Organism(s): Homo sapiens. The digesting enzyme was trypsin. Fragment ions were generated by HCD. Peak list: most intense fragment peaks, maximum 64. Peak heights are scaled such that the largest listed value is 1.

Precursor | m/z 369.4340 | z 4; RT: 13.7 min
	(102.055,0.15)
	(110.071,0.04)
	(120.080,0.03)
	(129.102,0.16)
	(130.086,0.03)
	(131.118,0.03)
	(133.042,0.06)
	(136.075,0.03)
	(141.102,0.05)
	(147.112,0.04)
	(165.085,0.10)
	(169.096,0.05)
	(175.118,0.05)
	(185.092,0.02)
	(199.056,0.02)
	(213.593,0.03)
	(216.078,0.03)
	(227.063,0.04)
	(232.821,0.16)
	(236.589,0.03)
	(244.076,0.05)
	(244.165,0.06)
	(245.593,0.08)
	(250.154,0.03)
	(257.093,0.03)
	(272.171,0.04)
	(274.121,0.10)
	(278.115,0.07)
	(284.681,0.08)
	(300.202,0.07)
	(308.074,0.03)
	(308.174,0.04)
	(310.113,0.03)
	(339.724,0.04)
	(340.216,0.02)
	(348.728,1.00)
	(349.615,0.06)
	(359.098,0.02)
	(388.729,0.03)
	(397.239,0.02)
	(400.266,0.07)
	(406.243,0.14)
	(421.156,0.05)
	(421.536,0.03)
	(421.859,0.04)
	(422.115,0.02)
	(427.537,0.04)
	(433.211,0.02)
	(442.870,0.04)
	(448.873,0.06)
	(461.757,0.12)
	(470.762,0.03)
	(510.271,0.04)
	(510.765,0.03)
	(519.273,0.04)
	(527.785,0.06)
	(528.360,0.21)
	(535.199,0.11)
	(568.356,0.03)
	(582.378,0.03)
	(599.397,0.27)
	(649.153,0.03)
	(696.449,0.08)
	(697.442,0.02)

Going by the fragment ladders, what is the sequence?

Precursor m/z = 369.4340, charge = 4+, neutral mass = 1473.707 Da.

y series | from C-terminus | start H2O + H+ (19.018):
y1 147.112: +128.094 = K
y2 244.165: +97.053 = P
y3 400.266: +156.101 = R
y4 528.360: +128.094 = K
y5 599.397: +71.037 = A
y6 696.449: +97.052 = P
Final y -> MH+: 778.27 = a gap that this step does not resolve

For the b series, read from the N-terminus and start from a proton (1.007):
b2 274.121: +273.114 = a gap, perhaps C(+57.02) + L/I, or S + W
b3 421.156: +147.035 = M(+15.99)
b4 535.199: +114.043 = N

The complement of y 696.449 lies 244.07 from b 535.199: a gap, perhaps D + E, or M(+15.99) + P

What the steps support is [273.114]M(ox)N[244.07]PAKRPK; they leave the rest open.

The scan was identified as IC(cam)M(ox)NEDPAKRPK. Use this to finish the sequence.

The gap of 273.114 is IC(cam), calculated 273.115.
The gap of 244.07 is ED, calculated 244.070.
Total: 1473.707 Da calculated, 1473.707 Da from the precursor.

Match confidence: 0.99
Assignments: 348.728 [y6++]; 599.397 [y5]; 528.360 [y4]; 129.102 [y1-H2O]; 232.821 [y6+++]; 102.055 [imm(E)]; 406.243 [y7++]; 461.757 [y8-H2O++]; 535.199 [b4]; 274.121 [b2]; 696.449 [y6]; 400.266 [y3]; 300.202 [y5++]; 527.785 [y9++]; 244.165 [y2]; 133.042 [imm(C(cam))]; 421.156 [b3]; 141.102 [internal PA-CO]; 169.096 [internal PA]; 147.112 [y1]; 519.273 [y9-NH3++]; 308.074 [internal C(cam)M(ox)]; 470.762 [y8++]; 130.086 [y1-NH3]; 397.239 [y7-H2O++]; 340.216 [y6-NH3++]; 422.115 [internal C(cam)M(ox)N]